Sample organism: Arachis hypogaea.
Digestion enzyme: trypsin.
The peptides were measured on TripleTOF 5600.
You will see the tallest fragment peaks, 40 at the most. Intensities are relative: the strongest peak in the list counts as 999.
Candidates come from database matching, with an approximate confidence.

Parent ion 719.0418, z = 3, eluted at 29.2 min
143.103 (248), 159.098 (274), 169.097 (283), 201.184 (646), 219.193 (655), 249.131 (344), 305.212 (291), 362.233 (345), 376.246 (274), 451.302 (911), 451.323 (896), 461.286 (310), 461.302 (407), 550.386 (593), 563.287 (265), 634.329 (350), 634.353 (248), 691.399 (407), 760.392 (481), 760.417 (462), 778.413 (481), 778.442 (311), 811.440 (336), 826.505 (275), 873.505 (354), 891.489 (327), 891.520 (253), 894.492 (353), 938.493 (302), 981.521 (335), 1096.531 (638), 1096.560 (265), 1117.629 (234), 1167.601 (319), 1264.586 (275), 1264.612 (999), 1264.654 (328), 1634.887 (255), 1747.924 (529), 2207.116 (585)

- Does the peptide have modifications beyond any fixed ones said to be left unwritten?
  Yes, it is modified: an iTRAQ 8-plex tag on the N-terminus and deamidation on N9.

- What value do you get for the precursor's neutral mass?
  Mass (neutral) 2154.104 Da, computed as (m/z − 1.00728) × 3.

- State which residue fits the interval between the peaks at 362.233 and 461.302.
  It works out to 99.069, which fits valine (V) (residue mass 99.068).

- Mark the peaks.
  563.287 y4; 634.329 y5 +A; 894.492 y7 +FL; 981.521 y8 +S; 1096.531 y9 +N[+0.9840]; 1167.601 y10 +A; 1264.612 y11 +P; 362.233 b1 +[+304.2054]-G; 461.302 b2 +V; 691.399 b4 +TE; 778.413 b5 +S; 891.520 b6 +I; 760.417 b5-H2O; 873.505 b6-H2O; 305.212 whole tag

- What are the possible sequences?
  [+304.2054]-GVTESIPAN[+0.9840]SFLAYQPR
Reliability: very strong

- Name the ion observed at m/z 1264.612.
  m/z 1264.612 represents y11, namely the last 11 residues (PANSFLAYQPR), charge 1+.